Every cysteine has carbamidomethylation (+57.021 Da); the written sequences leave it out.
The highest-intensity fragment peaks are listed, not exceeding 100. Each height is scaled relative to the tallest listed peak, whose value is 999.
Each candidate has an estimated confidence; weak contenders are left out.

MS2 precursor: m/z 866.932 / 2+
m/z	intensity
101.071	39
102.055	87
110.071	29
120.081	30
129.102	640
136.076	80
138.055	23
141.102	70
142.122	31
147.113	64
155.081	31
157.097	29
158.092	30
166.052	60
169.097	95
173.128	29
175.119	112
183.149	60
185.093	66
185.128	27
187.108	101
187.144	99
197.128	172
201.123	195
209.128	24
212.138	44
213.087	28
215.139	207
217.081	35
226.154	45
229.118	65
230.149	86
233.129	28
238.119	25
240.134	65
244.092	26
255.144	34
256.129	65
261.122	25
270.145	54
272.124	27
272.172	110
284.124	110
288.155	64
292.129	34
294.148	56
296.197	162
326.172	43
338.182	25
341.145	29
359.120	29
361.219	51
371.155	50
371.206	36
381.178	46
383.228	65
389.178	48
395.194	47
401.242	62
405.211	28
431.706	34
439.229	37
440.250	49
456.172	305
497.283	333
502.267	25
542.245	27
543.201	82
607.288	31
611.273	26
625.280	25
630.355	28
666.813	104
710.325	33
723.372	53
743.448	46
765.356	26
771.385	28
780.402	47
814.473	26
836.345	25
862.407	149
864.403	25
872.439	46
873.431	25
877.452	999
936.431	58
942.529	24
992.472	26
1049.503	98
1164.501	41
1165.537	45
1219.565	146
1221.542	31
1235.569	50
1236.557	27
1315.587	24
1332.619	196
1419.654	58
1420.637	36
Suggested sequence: LTVSPADGDPGPEPGAPR - very strong, 99%
Modifications: none
Intensity explained: 61%
Bond coverage: 12 of 17
Source protein: Alpha-1-syntrophin (SNTA1, Q13424)
Protein positions: 40-57
Species: Homo sapiens
Precursor neutral mass: 1731.849 Da
Residues the ladder does not order: L1-T2, A6-D7, P12-E13, P14-A16
Explained peaks:
mz,ion
877.452,y(9)
497.283,y(5)
456.172,int(PADGD)
215.139,b(2)
1332.619,y(14)
201.123,int(TV)
197.128,b(2)-H2O
296.197,b(3)-H2O
175.119,y(1)
284.124,int(PAD)
272.172,y(2)
666.813,y(14)++
187.108,int(VS)
187.144,a(2)
1049.503,y(11)
169.097,int(PA)
102.055,E immonium
141.102,int(PA-CO)
185.093,int(SP)
256.129,int(SPA)
383.228,b(4)-H2O
288.155,int(TVS)
401.242,b(4)
1419.654,y(15)
270.145,int(TVS-H2O)
723.372,y(7)
371.155,int(SPAD)
1235.569,y(13)
780.402,y(8)
381.178,int(PGPE)
439.229,y(9)++
255.144,y(2)-NH3
710.325,y(15)++
155.081,int(PG)
158.092,y(1)-NH3
359.120,int(ADGD)
173.128,int(TV-CO)
341.145,int(PADG)
157.097,int(SP-CO)
213.087,int(DP)
1236.557,b(13)
244.092,int(ADG)
992.472,y(10)
238.119,int(SPA-H2O)
1315.587,y(14)-NH3

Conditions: Sample from Homo sapiens. Sample conditions: run type: fraction series; material: post-mortem brain tissue; clinical group: dementia; fraction: ERLIC fraction 12. Tandem mass spectra were obtained by HCD.